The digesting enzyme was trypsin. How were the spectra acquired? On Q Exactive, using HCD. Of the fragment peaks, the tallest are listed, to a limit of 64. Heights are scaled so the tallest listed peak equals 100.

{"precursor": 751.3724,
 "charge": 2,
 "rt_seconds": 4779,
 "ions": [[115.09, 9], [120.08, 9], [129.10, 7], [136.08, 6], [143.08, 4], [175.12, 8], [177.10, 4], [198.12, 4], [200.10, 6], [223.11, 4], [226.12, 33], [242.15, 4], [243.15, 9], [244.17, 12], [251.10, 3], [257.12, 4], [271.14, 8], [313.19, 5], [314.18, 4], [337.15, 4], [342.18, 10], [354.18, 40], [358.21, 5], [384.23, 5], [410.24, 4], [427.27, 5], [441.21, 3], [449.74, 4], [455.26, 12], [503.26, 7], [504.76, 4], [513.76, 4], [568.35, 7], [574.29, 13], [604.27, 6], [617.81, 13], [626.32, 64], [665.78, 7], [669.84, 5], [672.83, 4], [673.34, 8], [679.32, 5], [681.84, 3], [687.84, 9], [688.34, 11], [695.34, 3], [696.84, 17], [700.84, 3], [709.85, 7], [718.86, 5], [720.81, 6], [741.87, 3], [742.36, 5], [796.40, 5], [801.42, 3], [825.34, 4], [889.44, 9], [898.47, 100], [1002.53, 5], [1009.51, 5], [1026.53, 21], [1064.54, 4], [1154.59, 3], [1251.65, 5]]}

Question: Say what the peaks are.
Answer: 175.12: y1 +R, 503.26: y5, 574.29: y6 +A, 801.42: y8 +QV, 898.47: y9 +P, 449.74: y9²⁺, 1026.53: y10 +Q, 1154.59: y11 +Q, 1251.65: y12 +P, 626.32: y12²⁺, 669.84: y13²⁺ +S, 251.10: b2 +YS, 604.27: b5 +PQQ, 1009.51: y10-NH3, 504.76: y10-H2O²⁺, 617.81: y12-NH3²⁺, 223.11: a2, 742.36: parent-H2O²⁺, 115.09: internal AA-CO, 143.08: internal AA, 198.12: internal PQ-CO, 200.10: internal AGA, 226.12: internal PQ, 257.12: internal QQ, 271.14: internal AGAA, 354.18: internal PQQ, 441.21: internal SPQQ, 136.08: immonium Y

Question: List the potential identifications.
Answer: YSPQQPQVAGAAER
Certainty: 0.99
Also possible: n/a

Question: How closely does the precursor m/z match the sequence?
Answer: A theoretical m/z of 751.3733 puts the error at -1.2 ppm.

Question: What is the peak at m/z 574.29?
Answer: That's y6 at m/z 574.29, in other words the last 6 residues (AGAAER), charge 1+.

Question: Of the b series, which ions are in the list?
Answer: b2 and b5.

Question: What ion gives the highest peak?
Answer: m/z 898.47 is assigned as y9, that is, the last 9 residues (PQVAGAAER), charge 1+.